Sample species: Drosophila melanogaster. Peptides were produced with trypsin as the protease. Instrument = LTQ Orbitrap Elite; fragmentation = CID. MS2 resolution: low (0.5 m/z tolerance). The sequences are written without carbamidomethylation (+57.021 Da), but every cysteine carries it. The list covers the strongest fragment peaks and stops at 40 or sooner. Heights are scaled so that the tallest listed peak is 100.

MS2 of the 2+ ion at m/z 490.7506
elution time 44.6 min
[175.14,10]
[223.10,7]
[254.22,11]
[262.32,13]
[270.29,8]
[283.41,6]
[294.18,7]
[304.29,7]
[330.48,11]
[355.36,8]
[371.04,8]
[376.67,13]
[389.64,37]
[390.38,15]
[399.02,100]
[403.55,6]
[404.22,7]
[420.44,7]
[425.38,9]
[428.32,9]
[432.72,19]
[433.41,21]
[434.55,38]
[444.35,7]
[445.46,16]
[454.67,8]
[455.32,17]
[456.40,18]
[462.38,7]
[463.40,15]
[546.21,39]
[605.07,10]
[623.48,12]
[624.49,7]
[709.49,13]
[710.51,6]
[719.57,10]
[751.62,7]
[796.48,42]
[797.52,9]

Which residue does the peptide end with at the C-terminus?
Arginine, i.e. R.

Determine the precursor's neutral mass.
979.487 Da [(m/z − 1.00728) × 2].

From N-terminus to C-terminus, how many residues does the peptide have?
Length: 8 residues.

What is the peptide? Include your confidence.
IASYFHSR (99%)

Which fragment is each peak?
175.14 y1, 254.22 b3-H2O, 262.32 y2, 355.36 y5++, 399.02 y6++ or y3, 434.55 y7++, 546.21 y4, 709.49 y5, 710.51 y5 isotope, 719.57 b6, 796.48 y6, 797.52 y6 isotope